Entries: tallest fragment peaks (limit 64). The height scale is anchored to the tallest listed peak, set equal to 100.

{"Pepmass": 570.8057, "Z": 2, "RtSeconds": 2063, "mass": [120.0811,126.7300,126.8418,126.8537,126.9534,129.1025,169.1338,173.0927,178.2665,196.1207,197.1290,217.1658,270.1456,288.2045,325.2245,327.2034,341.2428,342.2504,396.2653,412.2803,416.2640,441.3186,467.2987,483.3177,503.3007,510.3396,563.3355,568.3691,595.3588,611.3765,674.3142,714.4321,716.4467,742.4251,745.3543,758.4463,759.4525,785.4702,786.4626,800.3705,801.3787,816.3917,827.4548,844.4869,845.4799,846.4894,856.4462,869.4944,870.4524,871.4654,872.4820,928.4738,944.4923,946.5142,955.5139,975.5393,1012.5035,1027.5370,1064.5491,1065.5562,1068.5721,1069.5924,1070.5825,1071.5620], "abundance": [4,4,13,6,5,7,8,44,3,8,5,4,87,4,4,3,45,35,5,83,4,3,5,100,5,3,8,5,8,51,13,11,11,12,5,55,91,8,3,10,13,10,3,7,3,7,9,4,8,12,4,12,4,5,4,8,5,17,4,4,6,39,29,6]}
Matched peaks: 173.0927 is y2 +PG, 270.1456 is y3 +P, 674.3142 is y6 +QFE, 745.3543 is y7 +A, 816.3917 is y8 +A, 944.4923 is y9 +K, 800.3705 is z8, 928.4738 is z9 +K, 1027.5370 is z10 +V, 197.1290 is b2 +PV, 325.2245 is b3 +K, 396.2653 is b4 +A, 467.2987 is b5 +A, 595.3588 is b6 +Q, 742.4251 is b7 +F, 871.4654 is b8 +E, 342.2504 is c3 +PVK, 759.4525 is c7, 801.3787 is z8+H, 341.2428 is c3-H, 412.2803 is c4-H, 483.3177 is c5-H, 611.3765 is c6-H, 758.4463 is c7-H, 169.1338 is a2, 714.4321 is a7, 120.0811 is imm(F)
Leading candidate: PVKAAQFEPPG, 99%
PTMs: none
Chemical formula: C53H81N13O15
Precursor mass error: -0.6 ppm
Backbone bonds with an ion: 9 of 10
Precursor neutral mass: 1139.597 Da

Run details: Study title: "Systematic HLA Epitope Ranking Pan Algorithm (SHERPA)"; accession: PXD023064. organism=Homo sapiens. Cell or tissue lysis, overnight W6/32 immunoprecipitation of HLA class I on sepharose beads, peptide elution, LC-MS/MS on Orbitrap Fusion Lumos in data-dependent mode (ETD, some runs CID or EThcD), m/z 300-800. Prep note: protease digestion skipped. Tandem mass spectra were obtained on Orbitrap Fusion Lumos by means of EThcD fragmentation.